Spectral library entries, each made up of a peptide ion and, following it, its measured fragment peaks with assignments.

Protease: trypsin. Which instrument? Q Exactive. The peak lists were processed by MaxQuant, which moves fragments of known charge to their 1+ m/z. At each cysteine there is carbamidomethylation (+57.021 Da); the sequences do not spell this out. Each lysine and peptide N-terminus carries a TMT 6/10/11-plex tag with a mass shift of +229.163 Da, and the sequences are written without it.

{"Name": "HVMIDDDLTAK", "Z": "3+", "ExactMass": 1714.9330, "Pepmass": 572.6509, "ions": [[120.08, 17], [136.08, 19], [158.09, 10], [159.09, 6], [175.12, 36], [175.16, 10], [176.16, 11], [183.15, 6], [188.16, 14], [201.12, 7], [217.14, 6], [230.17, 100, "tag ion"], [233.65, 6, "b2^2"], [248.18, 63], [273.21, 6], [287.19, 5], [288.20, 10], [339.23, 8, "a1"], [343.25, 6], [344.21, 8], [345.20, 20], [360.20, 7], [367.23, 47, "b1"], [376.28, 72, "y1"], [388.24, 16], [402.25, 7], [416.23, 50], [422.26, 7], [438.30, 5, "a2"], [445.26, 21], [447.31, 51, "y2"], [450.26, 20], [466.30, 60, "b2"], [473.33, 5], [491.28, 9], [501.32, 13], [529.32, 22], [530.35, 5, "y3-18"], [544.33, 5], [548.36, 47, "y3"], [558.35, 13], [563.34, 12], [570.34, 19], [586.41, 5], [597.34, 54, "b3"], [600.36, 6], [646.38, 9], [664.39, 11], [687.39, 16], [710.42, 9, "b4"], [714.39, 6], [735.42, 6], [756.41, 11], [774.42, 11], [787.54, 6], [794.44, 5], [796.44, 8], [825.45, 11, "b5"], [828.43, 6], [940.48, 8, "b6"], [1028.65, 13], [1055.50, 21, "b7"], [1143.64, 10], [1557.93, 7]]}
Reliability: very strong